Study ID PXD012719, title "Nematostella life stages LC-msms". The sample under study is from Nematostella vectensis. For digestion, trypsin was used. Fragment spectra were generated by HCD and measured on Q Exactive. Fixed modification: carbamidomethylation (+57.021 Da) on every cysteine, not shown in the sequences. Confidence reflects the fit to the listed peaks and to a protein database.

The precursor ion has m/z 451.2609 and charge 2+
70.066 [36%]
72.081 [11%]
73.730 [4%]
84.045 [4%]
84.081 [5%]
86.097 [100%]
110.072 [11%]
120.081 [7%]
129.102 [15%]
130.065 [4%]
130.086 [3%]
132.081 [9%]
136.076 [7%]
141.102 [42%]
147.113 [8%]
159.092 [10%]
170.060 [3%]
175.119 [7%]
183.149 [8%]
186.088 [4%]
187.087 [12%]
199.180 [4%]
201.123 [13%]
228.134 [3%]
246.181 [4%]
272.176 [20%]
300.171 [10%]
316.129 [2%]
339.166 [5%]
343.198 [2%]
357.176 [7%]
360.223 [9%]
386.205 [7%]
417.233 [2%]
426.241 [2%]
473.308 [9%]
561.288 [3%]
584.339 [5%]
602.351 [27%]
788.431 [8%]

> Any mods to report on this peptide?
No, nothing to report.

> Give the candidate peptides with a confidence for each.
{"LWEINVK": "99%"}

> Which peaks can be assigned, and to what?
mz,ion
86.097,imm. L/I
602.351,y5
272.176,a2
129.102,y1-H2O
72.081,imm. V
159.092,imm. W
300.171,b2
360.223,y3
473.308,y4
147.113,y1
788.431,y6
357.176,EIN internal
386.205,y6-NH3^2
339.166,EIN-H2O internal
84.081,imm. K-NH3
584.339,y5-H2O
84.045,imm. E-H2O
246.181,y2
228.134,IN internal
130.086,y1-NH3
316.129,WE internal
343.198,y3-NH3

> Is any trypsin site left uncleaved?
No missed cleavages.

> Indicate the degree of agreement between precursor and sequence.
We calculate m/z 451.2607, so the error is +0.4 ppm.

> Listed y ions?
y1, y2, y3, y4, y5 and y6.